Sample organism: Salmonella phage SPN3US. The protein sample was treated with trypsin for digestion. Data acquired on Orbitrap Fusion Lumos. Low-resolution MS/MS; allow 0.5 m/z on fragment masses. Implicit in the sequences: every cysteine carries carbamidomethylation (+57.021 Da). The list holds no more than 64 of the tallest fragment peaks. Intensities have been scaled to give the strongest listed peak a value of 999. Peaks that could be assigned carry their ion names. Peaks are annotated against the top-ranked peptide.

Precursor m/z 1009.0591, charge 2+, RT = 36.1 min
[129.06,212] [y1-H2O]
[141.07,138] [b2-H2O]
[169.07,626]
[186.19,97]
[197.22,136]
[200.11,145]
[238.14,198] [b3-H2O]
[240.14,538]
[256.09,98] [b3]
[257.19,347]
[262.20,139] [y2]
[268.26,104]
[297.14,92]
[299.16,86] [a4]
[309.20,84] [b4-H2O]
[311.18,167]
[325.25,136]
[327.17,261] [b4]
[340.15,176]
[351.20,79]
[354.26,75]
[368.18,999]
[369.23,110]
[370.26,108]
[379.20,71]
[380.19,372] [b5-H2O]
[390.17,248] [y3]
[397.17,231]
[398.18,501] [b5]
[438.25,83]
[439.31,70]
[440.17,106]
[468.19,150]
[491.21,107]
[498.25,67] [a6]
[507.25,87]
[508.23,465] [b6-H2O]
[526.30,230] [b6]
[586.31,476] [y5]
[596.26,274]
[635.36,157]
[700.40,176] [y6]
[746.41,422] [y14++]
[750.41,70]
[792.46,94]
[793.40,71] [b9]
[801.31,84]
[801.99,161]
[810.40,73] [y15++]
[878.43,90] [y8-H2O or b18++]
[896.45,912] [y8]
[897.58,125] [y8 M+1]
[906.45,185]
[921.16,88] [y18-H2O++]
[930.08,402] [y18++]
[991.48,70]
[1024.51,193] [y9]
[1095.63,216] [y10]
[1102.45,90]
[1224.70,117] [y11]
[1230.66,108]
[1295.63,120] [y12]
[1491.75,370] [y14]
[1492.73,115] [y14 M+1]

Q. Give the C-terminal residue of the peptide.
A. Lysine (K)

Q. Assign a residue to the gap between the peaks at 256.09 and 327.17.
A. Gap 71.08: alanine (A), residue mass 71.04.

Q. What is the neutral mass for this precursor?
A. Evaluating 2 × (m/z − 1.00728) gives 2016.104 Da.

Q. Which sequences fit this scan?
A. GTPAAQPVAEAKPVNPVKDK (confidence 99%)

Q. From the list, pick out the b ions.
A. b3, b4, b5, b6 and b9.

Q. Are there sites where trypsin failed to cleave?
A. 1, after K18.

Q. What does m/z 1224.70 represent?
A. The ion at m/z 1224.70 is y11, corresponding to the last 11 residues (EAKPVNPVKDK), charge 1+.